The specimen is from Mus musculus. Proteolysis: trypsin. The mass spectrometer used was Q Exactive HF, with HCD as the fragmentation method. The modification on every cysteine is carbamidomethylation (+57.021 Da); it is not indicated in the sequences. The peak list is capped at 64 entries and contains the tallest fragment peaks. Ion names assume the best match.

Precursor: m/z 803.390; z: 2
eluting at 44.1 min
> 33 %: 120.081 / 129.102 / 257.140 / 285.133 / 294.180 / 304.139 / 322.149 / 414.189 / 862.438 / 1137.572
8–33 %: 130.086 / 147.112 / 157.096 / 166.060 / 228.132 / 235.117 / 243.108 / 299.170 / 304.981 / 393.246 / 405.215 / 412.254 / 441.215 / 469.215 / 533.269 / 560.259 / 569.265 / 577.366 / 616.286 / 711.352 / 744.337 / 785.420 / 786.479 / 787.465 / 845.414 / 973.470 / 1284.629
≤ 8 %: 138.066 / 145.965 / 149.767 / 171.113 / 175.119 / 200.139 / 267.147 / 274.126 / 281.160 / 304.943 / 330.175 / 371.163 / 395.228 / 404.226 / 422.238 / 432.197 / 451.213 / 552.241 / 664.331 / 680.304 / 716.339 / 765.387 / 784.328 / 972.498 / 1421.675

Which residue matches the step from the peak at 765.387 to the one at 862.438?
Gap of 97.051 observed, consistent with residue mass 97.053 for proline (P).

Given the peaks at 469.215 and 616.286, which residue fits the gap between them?
With a residue mass of 147.068, phenylalanine (F) matches the gap of 147.071.

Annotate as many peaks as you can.
m/z 147.112: y1 +K
m/z 294.180: y2 +F
m/z 422.238: y3 +Q
m/z 664.331: y5 +NQ
m/z 765.387: y6 +T
m/z 862.438: y7 +P
m/z 1137.572: y9 +FQ
m/z 1284.629: y10 +F
m/z 1421.675: y11 +H
m/z 711.352: y11(2+)
m/z 322.149: b3 +SPH
m/z 469.215: b4 +F
m/z 616.286: b5 +F
m/z 744.337: b6 +Q
m/z 129.102: y1-H2O
m/z 130.086: y1-NH3
m/z 404.226: y3-H2O
m/z 405.215: y3-NH3
m/z 533.269: y4-NH3
m/z 845.414: y7-NH3
m/z 973.470: y8-NH3
m/z 304.139: b3-H2O
m/z 157.096: a2
m/z 235.117: internal PH
m/z 243.108: internal NQ
m/z 257.140: internal HF-CO
m/z 285.133: internal HF
m/z 371.163: internal NQQ
m/z 432.197: internal HFF
m/z 560.259: internal HFFQ
m/z 569.265: internal PTNQQ
m/z 120.081: imm(F)

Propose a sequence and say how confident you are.
1. SPHFFQPTNQQFK | 99%

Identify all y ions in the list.
y1, y2, y3, y5, y6, y7, y9, y10 and y11.